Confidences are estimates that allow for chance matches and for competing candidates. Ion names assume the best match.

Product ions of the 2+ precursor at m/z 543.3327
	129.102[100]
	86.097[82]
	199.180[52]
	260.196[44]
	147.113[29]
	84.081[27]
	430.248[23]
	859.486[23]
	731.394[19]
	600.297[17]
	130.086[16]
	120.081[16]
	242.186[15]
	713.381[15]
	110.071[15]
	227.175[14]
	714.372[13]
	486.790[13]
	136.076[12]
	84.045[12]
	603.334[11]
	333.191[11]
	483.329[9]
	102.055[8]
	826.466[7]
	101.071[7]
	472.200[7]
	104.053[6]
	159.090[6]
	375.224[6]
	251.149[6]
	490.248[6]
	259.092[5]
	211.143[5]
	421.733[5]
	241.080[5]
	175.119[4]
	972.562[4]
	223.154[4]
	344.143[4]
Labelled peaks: {"84.045": "imm. Q-NH3", "84.081": "imm. K-NH3", "86.097": "imm. L/I", "101.071": "imm. Q", "129.102": "y1-H2O+", "130.086": "y1-NH3+", "147.113": "y1+", "199.180": "a2+", "227.175": "b2+", "242.186": "y2-H2O+", "260.196": "y2+", "344.143": "int(LDD)", "375.224": "y3+", "421.733": "y7-NH3++", "430.248": "y7++", "472.200": "int(QLDD)", "483.329": "b4+", "486.790": "y8++", "490.248": "y4+", "603.334": "y5+", "713.381": "y6-H2O+", "714.372": "y6-NH3+", "731.394": "y6+", "826.466": "b7+", "859.486": "y7+", "972.562": "y8+"}
Best candidate: LLKQLDDLK
Confidence in the match: confident, 99%
Molecular formula: C49H88N12O15
Precursor error: +1.5 ppm
Bond coverage: 8 of 8
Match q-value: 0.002
Order not fixed by the main ion series: none

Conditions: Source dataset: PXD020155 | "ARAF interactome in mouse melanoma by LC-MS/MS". Sample source (organism): Mus musculus. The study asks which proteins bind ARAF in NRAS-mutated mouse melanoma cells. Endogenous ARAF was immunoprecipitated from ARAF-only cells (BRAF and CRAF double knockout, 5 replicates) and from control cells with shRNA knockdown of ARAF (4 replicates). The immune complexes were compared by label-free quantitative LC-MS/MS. Digest: trypsin. Run on Q Exactive HF-X, fragmented with HCD.